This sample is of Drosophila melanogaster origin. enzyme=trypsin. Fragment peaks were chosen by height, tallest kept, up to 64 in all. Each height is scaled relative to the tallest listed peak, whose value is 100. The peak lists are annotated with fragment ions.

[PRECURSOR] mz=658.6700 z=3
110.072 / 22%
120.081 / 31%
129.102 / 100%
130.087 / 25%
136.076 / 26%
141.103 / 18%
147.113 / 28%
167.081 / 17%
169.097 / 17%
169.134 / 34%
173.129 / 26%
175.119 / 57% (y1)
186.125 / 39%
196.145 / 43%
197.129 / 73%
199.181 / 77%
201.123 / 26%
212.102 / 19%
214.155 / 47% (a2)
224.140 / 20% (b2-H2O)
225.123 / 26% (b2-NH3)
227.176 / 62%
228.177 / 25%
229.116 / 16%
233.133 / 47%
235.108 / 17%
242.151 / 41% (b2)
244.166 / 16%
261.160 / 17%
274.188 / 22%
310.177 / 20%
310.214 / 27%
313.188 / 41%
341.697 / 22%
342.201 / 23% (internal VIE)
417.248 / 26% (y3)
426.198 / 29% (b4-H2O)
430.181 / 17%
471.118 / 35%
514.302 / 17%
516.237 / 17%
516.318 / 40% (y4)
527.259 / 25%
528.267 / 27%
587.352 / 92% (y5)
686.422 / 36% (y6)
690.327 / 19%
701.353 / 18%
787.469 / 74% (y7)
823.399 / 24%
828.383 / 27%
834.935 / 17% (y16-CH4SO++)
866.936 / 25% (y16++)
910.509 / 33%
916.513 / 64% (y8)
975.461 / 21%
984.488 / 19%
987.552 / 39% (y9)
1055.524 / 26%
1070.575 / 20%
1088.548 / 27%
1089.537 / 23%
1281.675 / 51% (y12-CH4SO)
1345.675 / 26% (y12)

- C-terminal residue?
  R (arginine).

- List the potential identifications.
  - QLSDGKPNM(ox)AETVAVIER (0.99)

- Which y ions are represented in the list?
  y1, y3, y4, y5, y6, y7, y8, y9, y12 and y16.

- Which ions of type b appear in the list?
  b2.

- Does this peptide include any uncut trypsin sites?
  Zero missed sites.

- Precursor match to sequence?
  Calculation gives m/z 658.6702, hence an error of -0.3 ppm.